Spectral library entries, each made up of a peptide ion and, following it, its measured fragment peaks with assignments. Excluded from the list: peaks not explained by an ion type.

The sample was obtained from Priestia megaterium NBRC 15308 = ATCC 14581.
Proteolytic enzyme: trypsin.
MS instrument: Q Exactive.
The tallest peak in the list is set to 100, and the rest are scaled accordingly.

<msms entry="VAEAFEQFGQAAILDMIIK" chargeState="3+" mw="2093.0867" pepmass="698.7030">
<m_z>147.113 171.113 242.185 260.197 272.124 300.155 330.146 333.155 342.202 348.155 360.159 371.193 373.280 387.166 405.176 419.194 473.240 504.322 518.263 619.346 647.301 732.435 775.359 845.514 916.556 987.591</m_z>
<height>35 90 8 44 45 18 13 32 39 25 90 26 23 22 26 14 87 43 11 45 10 100 25 45 29 9</height>
<ion>"y1" "b2" "y2-H2O" "y2" "internal AEA" "b3" "internal EAF-H2O" "internal QFG" "internal ILD" "internal EAF" "internal LDM" "b4" "y3" "internal FEQ-H2O" "internal FEQ" "internal AEAF" "internal ILDM" "y4" "b5" "y5" "b6" "y6" "b7" "y7" "y8" "y9"</ion>
</msms>
Confidence in the match: confident

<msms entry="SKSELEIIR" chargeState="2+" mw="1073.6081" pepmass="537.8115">
<m_z>84.045 84.081 86.097 102.055 158.092 175.119 198.123 199.107 216.134 271.176 285.155 288.203 401.287 459.208 530.329 643.412 772.452 841.478 859.488</m_z>
<height>4 100 24 3 4 27 17 8 36 5 5 4 13 4 12 25 13 4 49</height>
<ion>"imm E-H2O" "imm K-NH3" "imm L/I" "imm E" "y1-NH3" "y1" "b2-H2O" "b2-NH3" "b2" "y2-NH3" "b3-H2O" "y2" "y3" "internal SELE" "y4" "y5" "y6" "y7-H2O" "y7"</ion>
</msms>
Confidence in the match: confident

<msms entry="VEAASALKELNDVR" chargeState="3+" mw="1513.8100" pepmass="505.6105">
<m_z>115.087 131.081 141.065 143.081 158.092 159.076 175.119 183.076 201.088 201.123 212.103 229.118 230.113 242.185 257.160 274.187 300.155 301.151 343.197 503.254 616.340 727.369 745.383 873.477 986.563 1057.603 1144.621</m_z>
<height>3 3 2 4 4 4 20 1 2 40 13 23 6 3 5 100 4 5 1 3 12 3 22 22 7 2 2</height>
<ion>"internal AA-CO" "internal AS-CO" "internal AS-H2O" "internal AA" "y1-NH3" "internal AS" "y1" "internal EA-H2O" "internal EA" "a2" "internal AAS-H2O" "b2" "internal AAS" "internal LK" "y2-NH3" "y2" "b3" "internal AASA" "internal ASAL" "y4" "y5" "y6-H2O" "y6" "y7" "y8" "y9" "y10"</ion>
</msms>
Confidence in the match: confident